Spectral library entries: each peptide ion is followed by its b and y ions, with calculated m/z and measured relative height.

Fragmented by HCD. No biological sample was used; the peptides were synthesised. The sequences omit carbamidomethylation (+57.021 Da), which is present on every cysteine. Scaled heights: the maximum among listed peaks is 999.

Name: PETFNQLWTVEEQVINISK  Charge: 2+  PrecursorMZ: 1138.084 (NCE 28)
147.113	62 "y1"
227.103	231 "b2"
234.145	492 "y2"
328.150	360 "b3"
347.229	253 "y3"
461.272	999 "y4"
475.219	183 "b4"
574.356	571 "y5"
589.262	327 "b5"
673.424	223 "y6"
717.320	534 "b6"
801.483	205 "y7"
830.404	802 "b7"
900.978	9 "y15 2+"
930.525	311 "y8"
974.512	10 "y16 2+"
1016.484	438 "b8"
1025.036	36 "y17 2+"
1059.568	746 "y9"
1089.557	21 "y18 2+"
1117.531	148 "b9"
1158.636	406 "y10"
1216.600	139 "b10"
1259.684	925 "y11"
1345.642	79 "b11"
1445.763	820 "y12"
1474.685	40 "b12"
1558.848	269 "y13"
1602.743	26 "b13"
1686.906	74 "y14"
1701.812	44 "b14"
1800.949	61 "y15"
1814.896	29 "b15"

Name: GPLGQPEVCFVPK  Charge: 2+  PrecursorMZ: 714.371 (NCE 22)
147.113	9 "y1"
155.081	92 "b2"
244.166	366 "y2"
268.166	110 "b3"
325.187	63 "b4"
343.234	37 "y3"
453.246	435 "b5"
488.252	36 "y8 2+"
490.302	19 "y4"
550.298	5 "b6"
580.792	6 "y10 2+"
637.334	22 "y11 2+"
650.333	55 "y5"
679.341	20 "b7"
685.860	50 "y12 2+"
749.401	22 "y6"
778.409	45 "b8"
878.444	22 "y7"
938.440	15 "b9"
975.497	999 "y8"
1085.508	27 "b10"
1103.555	57 "y9"
1160.577	177 "y10"
1184.577	214 "b11"
1273.661	37 "y11"

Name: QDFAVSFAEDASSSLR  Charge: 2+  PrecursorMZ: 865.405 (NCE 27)
175.119	62 "y1"
244.093	137 "b2"
391.161	123 "b3"
462.198	455 "b4"
462.267	47 "y4"
549.299	78 "y5"
561.267	255 "b5"
620.336	134 "y6"
648.299	86 "b6"
735.363	136 "y7"
864.406	274 "y8"
935.443	441 "y9"
1082.511	322 "y10"
1169.543	999 "y11"
1268.612	401 "y12"
1339.649	112 "y13"

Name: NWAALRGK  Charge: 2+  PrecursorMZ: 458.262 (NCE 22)
147.113	11 "y1"
204.134	18 "y2"
301.130	355 "b2"
360.235	17 "y3"
372.167	139 "b3"
401.240	187 "y7 2+"
443.204	18 "b4"
473.319	88 "y4"
544.357	281 "y5"
615.394	999 "y6"
712.389	32 "b6"
801.473	19 "y7"

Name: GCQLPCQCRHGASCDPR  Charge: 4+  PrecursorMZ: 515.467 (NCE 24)
175.119	29 "y1"
218.059	288 "b2"
272.172	999 "y2"
346.118	92 "b3"
459.202	66 "b4"
534.222	186 "y13 3+"
571.917	184 "y14 3+"
596.566	140 "b15 3+"
614.603	520 "y15 3+"
800.830	130 "y13 2+"

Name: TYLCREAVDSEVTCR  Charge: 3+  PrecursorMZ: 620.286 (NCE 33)
175.119	78 "y1"
265.118	233 "b2"
268.136	10 "y4 2+"
335.150	58 "y2"
378.202	13 "b3"
412.192	16 "b6 2+"
436.197	272 "y3"
447.711	26 "b7 2+"
497.245	7 "b8 2+"
535.266	320 "y4"
554.758	13 "b9 2+"
598.274	8 "b10 2+"
661.312	49 "y11 2+"
664.308	134 "y5"
694.334	23 "b5"
741.327	289 "y12 2+"
751.340	299 "y6"
797.869	999 "y13 2+"
823.377	32 "b6"
866.367	337 "y7"
879.401	109 "y14 2+"
894.414	171 "b7"
965.436	75 "y8"
993.482	52 "b8"
1036.473	33 "y9"
1108.509	54 "b9"
1165.515	22 "y10"
1195.541	15 "b10"
1324.584	34 "b11"

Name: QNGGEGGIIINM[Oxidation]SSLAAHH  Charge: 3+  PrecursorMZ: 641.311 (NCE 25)
156.077	143 "y1"
293.136	77 "y2"
364.173	107 "y3"
435.200	423 "y8 2+"
435.210	423 "y4"
492.222	474 "y9 2+"
548.294	131 "y5"
548.764	795 "y10 2+"
605.306	571 "y11 2+"
690.359	221 "y13 2+"
713.321	284 "b8"
718.869	999 "y14 2+"
722.358	613 "y7"
783.391	134 "y15 2+"
811.901	137 "y16 2+"
826.405	465 "b9"
840.412	419 "y17 2+"
869.393	419 "y8"
897.434	86 "y18 2+"
983.436	893 "y9"
1096.520	367 "y10"

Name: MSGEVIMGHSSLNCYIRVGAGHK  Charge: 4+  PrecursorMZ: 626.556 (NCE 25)
147.113	45 "y1"
219.080	196 "b2"
405.144	30 "b4"
504.212	32 "b5"
580.803	22 "y10 2+"
617.296	32 "b6"
629.642	90 "y17 3+"
637.825	21 "y11 2+"
667.337	138 "y18 3+"
700.359	187 "y19 3+"
737.883	30 "y13 2+"
740.683	33 "b21 3+"
743.374	69 "y20 3+"
762.381	612 "y21 3+"
781.399	76 "y14 2+"
791.391	999 "y22 3+"
837.505	31 "y8"
849.928	21 "y15 2+"
878.439	61 "y16 2+"
943.959	42 "y17 2+"

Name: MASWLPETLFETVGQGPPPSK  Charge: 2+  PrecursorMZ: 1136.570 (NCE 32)
147.113	19 "y1"
203.085	84 "b2"
290.117	199 "b3"
331.198	70 "y3"
428.250	203 "y4"
476.196	148 "b4"
525.303	434 "y5"
582.325	472 "y6"
589.280	101 "b5"
710.383	68 "y7"
767.405	467 "y8"
815.376	11 "b7"
842.433	101 "y16 2+"
866.473	168 "y9"
898.975	28 "y17 2+"
916.423	15 "b8"
967.521	240 "y10"
1029.507	13 "b9"
1096.563	245 "y11"
1243.632	324 "y12"
1356.716	125 "y13"
1457.763	113 "y14"
1586.806	41 "y15"
1683.859	999 "y16"
1796.943	49 "y17"